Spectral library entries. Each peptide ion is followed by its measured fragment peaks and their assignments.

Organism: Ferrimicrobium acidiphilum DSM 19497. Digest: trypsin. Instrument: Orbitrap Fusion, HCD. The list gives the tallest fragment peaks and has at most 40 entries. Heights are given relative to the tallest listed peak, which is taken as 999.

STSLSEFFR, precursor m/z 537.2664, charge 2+
104.865	21	?
107.139	22	?
111.898	21	?
116.070	125	?
120.080	45	immonium F
129.102	32	?
129.335	28	?
143.082	142	?
153.598	26	?
161.092	193	a2
169.133	89	?
171.076	143	b2-H2O
173.128	110	int SL-CO
173.406	77	?
175.118	80	y1
189.087	183	b2
197.129	38	?
201.124	45	int SL
209.756	36	?
240.098	97	?
258.109	243	b3-H2O
267.920	32	?
322.189	44	y2
371.194	45	b4-H2O
425.220	41	?
434.222	95	y7-H2O 2+
469.258	199	y3
528.258	55	parent-H2O 2+
598.298	177	y4
630.353	41	?
685.333	999	y5
695.314	52	?
714.420	37	?
798.417	356	y6
867.439	78	y7-H2O
876.407	130	?
885.448	985	y7
885.635	68	?
Reliability: 99%

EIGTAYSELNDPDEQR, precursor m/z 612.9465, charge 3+
173.406	33	?
175.118	40	y1
197.128	59	?
212.102	37	?
215.139	137	a2
217.081	43	int SE
228.134	26	int LN
230.077	33	int ND
243.134	34	b2
303.178	83	y2
322.653	270	y5 2+
343.161	44	int LND
362.649	28	?
365.182	118	?
380.162	57	?
383.193	87	b4-H2O
432.221	125	y3
436.219	120	?
454.230	96	b5-H2O
547.248	117	y4
559.237	38	?
617.293	95	b6-H2O
635.302	34	b6
644.301	999	y5
686.322	32	?
704.324	72	b7-H2O
705.318	36	?
722.319	43	?
759.326	232	y6
815.352	48	?
833.371	89	b8-H2O
851.380	92	b8
856.342	72	y7-NH3
873.371	388	y7
884.339	36	?
946.447	31	b9-H2O
969.433	42	y8-NH3
986.453	112	y8
1115.517	27	?
1202.528	50	y10
Reliability: 99%